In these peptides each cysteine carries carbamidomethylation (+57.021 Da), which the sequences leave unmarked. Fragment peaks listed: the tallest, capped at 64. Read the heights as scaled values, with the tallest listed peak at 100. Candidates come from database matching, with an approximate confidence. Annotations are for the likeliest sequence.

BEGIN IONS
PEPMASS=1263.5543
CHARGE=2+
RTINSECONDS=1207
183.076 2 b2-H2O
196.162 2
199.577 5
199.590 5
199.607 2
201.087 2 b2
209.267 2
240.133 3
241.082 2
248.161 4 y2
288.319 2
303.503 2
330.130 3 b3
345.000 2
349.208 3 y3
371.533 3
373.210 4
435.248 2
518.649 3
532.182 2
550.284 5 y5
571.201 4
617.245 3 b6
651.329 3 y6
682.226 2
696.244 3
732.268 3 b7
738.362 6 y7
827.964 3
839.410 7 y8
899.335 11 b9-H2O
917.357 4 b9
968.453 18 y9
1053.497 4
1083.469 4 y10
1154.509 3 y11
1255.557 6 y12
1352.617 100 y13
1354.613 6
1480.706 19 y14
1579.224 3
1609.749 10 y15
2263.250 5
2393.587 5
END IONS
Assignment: EAEEGTDNAEKPTADETSTNSTTK [0.99]
PTMs: none
Calculated mass: 2525.0889 Da
Bonds covered: 17 of 23
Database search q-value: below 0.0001
Order taken from the database: E1-A2, E4-T6, N8-A9, N20-S21, T23-K24

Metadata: The sample originates from Schistosoma mansoni. Recorded for this sample: material: esophageal fragment; time: adult, 45 days after mouse infection. Enzymatic digestion was performed using trypsin.